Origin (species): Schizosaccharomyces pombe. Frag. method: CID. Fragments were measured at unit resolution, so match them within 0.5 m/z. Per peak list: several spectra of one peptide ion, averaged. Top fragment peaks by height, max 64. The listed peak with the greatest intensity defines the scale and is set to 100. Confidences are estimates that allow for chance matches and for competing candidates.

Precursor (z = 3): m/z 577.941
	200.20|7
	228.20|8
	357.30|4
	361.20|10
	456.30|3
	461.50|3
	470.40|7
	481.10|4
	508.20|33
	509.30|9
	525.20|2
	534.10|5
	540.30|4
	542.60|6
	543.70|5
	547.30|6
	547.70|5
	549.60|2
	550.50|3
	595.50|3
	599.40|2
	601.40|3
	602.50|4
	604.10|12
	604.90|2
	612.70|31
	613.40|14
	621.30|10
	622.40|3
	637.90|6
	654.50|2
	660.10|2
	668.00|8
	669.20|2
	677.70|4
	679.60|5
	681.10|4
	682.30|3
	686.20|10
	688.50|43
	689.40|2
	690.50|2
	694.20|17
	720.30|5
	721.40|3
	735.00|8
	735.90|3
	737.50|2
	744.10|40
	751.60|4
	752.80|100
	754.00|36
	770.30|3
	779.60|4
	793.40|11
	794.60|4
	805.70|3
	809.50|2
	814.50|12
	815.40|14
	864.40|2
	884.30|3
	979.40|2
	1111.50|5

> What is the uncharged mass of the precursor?
Neutral mass = 3 × (m/z − 1.00728) = 1730.801 Da.

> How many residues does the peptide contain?
Length: 15 residues.

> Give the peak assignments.
  752.80 y13^2
  688.50 y12^2
  744.10 y13-H2O^2
  508.20 y3
  612.70 b12^2
  793.40 y6
  621.30 y4
  361.20 y2
  686.20 b13^2
  509.30 y3 isotope
  228.20 b2
  470.40 b9^2
  200.20 a2
  637.90 y11^2
  1111.50 b11
  794.60 y6 isotope
  779.60 b14^2
  357.30 b3
  602.50 y10^2
  622.40 y4 isotope
  864.40 y7
  809.50 y14^2

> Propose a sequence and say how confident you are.
NLETASHDAGDLFWR, 0.99

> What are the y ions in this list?
y2, y3, y4, y6, y7, y10, y11, y12, y13 and y14.

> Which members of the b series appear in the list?
b2, b3, b9, b11, b12, b13 and b14.

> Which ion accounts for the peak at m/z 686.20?
Peak m/z 686.20 -> b13^2: the first 13 residues (NLETASHDAGDLF), charge 2+.

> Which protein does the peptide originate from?
Putative aminopeptidase C13A11.05 (SPAC13A11.05, Q09735), residues 416 to 430.